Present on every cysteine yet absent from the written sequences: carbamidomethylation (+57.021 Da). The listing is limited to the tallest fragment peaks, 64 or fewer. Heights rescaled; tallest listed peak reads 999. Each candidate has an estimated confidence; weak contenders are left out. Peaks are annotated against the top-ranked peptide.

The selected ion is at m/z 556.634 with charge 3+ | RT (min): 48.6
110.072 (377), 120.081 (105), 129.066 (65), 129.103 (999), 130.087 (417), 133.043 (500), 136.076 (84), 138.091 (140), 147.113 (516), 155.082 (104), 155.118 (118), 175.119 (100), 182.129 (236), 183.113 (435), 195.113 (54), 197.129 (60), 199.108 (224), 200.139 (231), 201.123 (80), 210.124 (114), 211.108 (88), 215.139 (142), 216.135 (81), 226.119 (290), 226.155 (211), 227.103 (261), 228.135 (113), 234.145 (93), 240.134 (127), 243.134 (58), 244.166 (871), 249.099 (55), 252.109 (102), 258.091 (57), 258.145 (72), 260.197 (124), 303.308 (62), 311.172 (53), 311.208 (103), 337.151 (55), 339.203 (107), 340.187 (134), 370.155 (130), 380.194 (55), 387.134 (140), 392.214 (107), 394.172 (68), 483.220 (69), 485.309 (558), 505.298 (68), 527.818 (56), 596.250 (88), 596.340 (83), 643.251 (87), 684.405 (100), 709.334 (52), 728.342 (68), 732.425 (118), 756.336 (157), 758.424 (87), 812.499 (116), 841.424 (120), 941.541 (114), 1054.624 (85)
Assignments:
- 147.113: y1
- 260.197: y2
- 485.309: y5
- 684.405: y7
- 812.499: y8
- 941.541: y9
- 1054.624: y10
- 527.818: y10 2+
- 228.135: b2
- 129.103: y1-H2O
- 130.087: y1-NH3
- 596.340: y6-NH3
- 210.124: b2-H2O
- 211.108: b2-NH3
- 370.155: b3-H2O
- 596.250: b5-H2O
- 709.334: b6-H2O
- 200.139: a2
- 226.119: int(PGA)
- 339.203: int(PGAL)
- 340.187: int(PEL)
- 387.134: int(CPE)
- 133.043: immonium C(cam)
Sequence: QVCPELEKAQPGALK [near certain, 99%]
PTMs: only the fixed ones
Monoisotopic mass: 1666.8712 Da
Bond coverage: 8 of 14
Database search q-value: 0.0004
Protein: Medium-chain acyl-CoA ligase ACSF2, mitochondrial (Acsf2, Q8VCW8)
Protein positions: 192-206
Organism: Mus musculus
Measured neutral mass: 1666.880 Da

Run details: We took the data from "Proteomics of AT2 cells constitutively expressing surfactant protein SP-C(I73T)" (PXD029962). The specimen is from Mus musculus. Sample conditions: strain: C57BL/6J; material: isolated lung alveolar type 2 cells; genotype: wild type (WT/CreERT). Proteins were proteolysed with trypsin. Mass spectrometer: Q Exactive HF. Fragmentation method: HCD.